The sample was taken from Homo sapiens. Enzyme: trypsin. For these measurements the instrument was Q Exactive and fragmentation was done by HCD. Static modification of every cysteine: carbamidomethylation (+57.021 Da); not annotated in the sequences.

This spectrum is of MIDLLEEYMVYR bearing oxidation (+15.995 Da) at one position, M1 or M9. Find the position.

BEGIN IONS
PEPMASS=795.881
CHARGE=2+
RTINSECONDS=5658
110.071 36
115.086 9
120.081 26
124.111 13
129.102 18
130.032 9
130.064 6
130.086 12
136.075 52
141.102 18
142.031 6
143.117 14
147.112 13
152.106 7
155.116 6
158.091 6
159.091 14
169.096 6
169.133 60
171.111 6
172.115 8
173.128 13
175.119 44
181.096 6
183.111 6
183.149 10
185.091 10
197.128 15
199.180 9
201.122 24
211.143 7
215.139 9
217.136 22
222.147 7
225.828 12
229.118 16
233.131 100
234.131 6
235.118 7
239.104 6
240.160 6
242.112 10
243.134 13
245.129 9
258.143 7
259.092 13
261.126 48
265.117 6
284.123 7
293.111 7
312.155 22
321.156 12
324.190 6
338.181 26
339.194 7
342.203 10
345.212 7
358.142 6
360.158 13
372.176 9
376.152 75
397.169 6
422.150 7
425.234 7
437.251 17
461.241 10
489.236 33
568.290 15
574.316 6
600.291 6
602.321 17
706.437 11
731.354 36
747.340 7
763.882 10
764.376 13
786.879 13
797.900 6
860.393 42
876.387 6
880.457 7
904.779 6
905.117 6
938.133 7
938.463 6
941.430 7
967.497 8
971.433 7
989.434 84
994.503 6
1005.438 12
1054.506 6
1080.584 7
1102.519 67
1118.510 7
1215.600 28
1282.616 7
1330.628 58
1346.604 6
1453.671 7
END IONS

The fragment evidence, b3 at 376.152, y7 at 989.434 and y8 at 1102.519, agrees with M1 but not with M9. Modified at M1: M(ox)IDLLEEYMVYR.

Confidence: secure, 99%
Marked peaks: 136.08 is immonium Y, 158.09 is y1-NH3, 175.12 is y1, 197.13 is b2-CH4SO, 201.12 is internal ID-CO, 215.14 is internal LE-CO, 229.12 is internal ID, 233.13 is a2, 243.13 is internal LE, 259.09 is internal EE, 261.13 is b2, 265.12 is internal EY-CO, 293.11 is internal EY, 312.16 is b3-CH4SO, 321.16 is y2-NH3, 338.18 is y2, 342.20 is internal IDL, 358.14 is b3-H2O, 372.18 is internal LEE, 376.15 is b3, 437.25 is y3, 461.24 is a4, 489.24 is b4, 568.29 is y4, 602.32 is b5, 731.35 is b6, 763.88 is precursor-CH4SO^2+, 786.88 is precursor-H2O^2+, 860.39 is b7, 971.43 is y7-H2O, 989.43 is y7, 1102.52 is y8, 1215.60 is y9, 1330.63 is y10